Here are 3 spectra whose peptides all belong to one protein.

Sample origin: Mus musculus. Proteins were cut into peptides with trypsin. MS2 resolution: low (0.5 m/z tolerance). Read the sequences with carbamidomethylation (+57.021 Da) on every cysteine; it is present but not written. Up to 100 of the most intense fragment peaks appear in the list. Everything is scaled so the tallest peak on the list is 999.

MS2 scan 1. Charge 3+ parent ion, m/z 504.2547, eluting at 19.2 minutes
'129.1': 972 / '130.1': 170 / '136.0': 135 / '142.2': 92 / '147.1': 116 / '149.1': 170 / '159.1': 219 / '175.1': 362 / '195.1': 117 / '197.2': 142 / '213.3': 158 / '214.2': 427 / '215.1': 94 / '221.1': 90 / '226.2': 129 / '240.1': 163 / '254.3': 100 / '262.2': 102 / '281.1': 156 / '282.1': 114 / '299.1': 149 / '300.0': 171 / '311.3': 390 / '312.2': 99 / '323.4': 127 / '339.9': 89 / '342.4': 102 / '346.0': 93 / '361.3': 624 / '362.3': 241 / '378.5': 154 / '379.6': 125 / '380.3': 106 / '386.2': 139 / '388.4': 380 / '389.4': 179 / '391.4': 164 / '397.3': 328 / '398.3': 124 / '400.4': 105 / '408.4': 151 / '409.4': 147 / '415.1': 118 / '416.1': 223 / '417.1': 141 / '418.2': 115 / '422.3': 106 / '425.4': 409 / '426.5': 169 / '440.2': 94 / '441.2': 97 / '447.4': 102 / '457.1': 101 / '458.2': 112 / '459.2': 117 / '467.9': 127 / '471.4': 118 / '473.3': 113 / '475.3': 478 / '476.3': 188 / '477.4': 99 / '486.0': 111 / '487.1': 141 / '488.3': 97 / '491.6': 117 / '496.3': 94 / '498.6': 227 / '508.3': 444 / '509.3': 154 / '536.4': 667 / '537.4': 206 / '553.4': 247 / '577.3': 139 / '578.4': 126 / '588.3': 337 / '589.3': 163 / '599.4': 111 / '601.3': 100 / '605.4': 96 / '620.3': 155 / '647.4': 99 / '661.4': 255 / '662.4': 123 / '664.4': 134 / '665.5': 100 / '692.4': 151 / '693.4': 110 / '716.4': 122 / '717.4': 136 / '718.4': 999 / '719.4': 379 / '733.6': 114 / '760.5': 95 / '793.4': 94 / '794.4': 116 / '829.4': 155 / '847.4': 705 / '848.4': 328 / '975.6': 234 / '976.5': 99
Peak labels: 129.1 = a1, 159.1 = W immonium, 175.1 = y1, 197.2 = b2-NH3, 214.2 = b2, 311.3 = b3, 388.4 = b7-H2O^2, 397.3 = b7^2, 408.4 = b4, 475.3 = y4, 476.3 = y4 isotope, 536.4 = b5, 537.4 = b5 isotope, 661.4 = y5, 662.4 = y5 isotope, 664.4 = b6, 718.4 = y6, 719.4 = y6 isotope, 793.4 = b7, 847.4 = y7, 848.4 = y7 isotope, 975.6 = y8, 976.5 = y8 isotope
Likeliest peptide: RGPPQKEGWGQDR, very strong, 99%

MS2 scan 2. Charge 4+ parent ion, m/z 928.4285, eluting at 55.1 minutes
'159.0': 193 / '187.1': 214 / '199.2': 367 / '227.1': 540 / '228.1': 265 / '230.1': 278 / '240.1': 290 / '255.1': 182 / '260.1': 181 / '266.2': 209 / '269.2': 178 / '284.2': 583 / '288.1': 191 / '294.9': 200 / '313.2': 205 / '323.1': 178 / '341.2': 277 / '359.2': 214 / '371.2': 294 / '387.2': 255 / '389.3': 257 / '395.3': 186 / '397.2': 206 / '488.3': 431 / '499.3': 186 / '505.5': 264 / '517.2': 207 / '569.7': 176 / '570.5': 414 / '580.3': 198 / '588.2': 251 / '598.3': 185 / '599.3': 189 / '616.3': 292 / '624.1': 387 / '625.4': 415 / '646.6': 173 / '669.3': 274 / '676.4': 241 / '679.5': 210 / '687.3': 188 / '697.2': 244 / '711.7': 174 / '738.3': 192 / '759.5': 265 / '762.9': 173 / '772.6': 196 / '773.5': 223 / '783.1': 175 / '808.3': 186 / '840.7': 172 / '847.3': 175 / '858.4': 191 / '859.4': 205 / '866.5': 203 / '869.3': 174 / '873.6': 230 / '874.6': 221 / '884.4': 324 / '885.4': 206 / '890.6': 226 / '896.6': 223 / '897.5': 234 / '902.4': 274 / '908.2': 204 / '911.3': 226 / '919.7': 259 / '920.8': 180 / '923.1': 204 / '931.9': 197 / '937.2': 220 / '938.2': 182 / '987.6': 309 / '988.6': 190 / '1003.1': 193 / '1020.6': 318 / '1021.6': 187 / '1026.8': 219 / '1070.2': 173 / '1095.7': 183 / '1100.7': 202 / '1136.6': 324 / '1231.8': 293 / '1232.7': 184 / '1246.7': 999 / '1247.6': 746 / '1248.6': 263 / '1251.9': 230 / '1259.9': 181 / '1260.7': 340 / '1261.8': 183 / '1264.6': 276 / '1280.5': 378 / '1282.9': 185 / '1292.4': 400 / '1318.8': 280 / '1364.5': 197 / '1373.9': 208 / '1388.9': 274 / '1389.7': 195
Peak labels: 187.1 = b2, 240.1 = b3-H2O, 260.1 = y2, 313.2 = y5^2, 387.2 = b4, 389.3 = y3, 488.3 = y4, 598.3 = b6-H2O, 599.3 = b6-NH3, 616.3 = b6, 624.1 = y10^2, 625.4 = y5, 669.3 = b7-H2O, 687.3 = b7, 772.6 = y6, 873.6 = y7, 884.4 = b9-H2O, 902.4 = b9, 1020.6 = y8, 1021.6 = y8 isotope, 1246.7 = y10, 1247.6 = y10 isotope, 1264.6 = b13-H2O, 1292.4 = y24^2, 1388.9 = y12, 1389.7 = y12 isotope
Likeliest peptide: VSAETQASQPEGPGTGPM(ox)EEGHEAAPEFTFHVEIK, very strong, 99%

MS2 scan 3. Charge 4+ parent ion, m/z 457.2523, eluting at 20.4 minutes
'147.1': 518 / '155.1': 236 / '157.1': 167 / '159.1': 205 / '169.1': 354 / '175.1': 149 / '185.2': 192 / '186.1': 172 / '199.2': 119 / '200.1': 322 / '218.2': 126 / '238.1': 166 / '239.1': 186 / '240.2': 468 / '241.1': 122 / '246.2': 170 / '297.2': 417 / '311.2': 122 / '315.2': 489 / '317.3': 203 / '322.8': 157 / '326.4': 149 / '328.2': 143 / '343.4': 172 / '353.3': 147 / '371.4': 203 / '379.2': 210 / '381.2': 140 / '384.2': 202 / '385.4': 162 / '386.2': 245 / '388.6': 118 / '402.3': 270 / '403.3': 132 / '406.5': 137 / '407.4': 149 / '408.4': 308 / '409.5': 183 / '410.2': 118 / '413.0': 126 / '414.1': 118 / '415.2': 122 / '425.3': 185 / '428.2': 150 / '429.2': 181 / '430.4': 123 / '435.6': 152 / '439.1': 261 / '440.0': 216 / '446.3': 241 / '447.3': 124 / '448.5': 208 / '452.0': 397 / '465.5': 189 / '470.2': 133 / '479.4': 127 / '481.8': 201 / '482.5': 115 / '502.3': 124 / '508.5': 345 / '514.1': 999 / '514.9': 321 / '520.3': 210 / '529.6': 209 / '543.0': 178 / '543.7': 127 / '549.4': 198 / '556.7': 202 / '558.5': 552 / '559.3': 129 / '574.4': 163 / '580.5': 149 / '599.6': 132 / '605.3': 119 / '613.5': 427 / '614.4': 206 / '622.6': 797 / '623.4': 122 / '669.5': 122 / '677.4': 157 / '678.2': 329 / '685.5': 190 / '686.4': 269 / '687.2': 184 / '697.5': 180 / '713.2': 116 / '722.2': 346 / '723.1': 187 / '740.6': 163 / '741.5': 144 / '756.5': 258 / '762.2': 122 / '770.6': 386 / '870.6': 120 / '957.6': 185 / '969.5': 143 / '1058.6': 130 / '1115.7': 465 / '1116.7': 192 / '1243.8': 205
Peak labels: 147.1 = y1, 200.1 = b3, 218.2 = y2, 297.2 = y3-H2O, 315.2 = y3, 343.4 = y6^2, 384.2 = b5, 428.2 = y4, 479.4 = y9^2, 514.1 = y15^3, 558.5 = y11^2, 622.6 = y12^2, 685.5 = y6, 686.4 = y13^2, 722.2 = y14^2, 756.5 = y7, 770.6 = y15^2, 870.6 = y8, 957.6 = y9, 1058.6 = y10, 1115.7 = y11, 1116.7 = y11 isotope, 1243.8 = y12
Likeliest peptide: GAASPAQKGTSNATRIPAK, very strong, 99%

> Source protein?
Microtubule-associated protein tau (Mapt, P10637).

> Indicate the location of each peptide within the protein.
RGPPQKEGWGQDR (173-185), VSAETQASQPEGPGTGPMEEGHEAAPEFTFHVEIK (252-286), GAASPAQKGTSNATRIPAK (448-466).

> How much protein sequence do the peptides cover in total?
Coverage: 67 of 733 residues, 9%.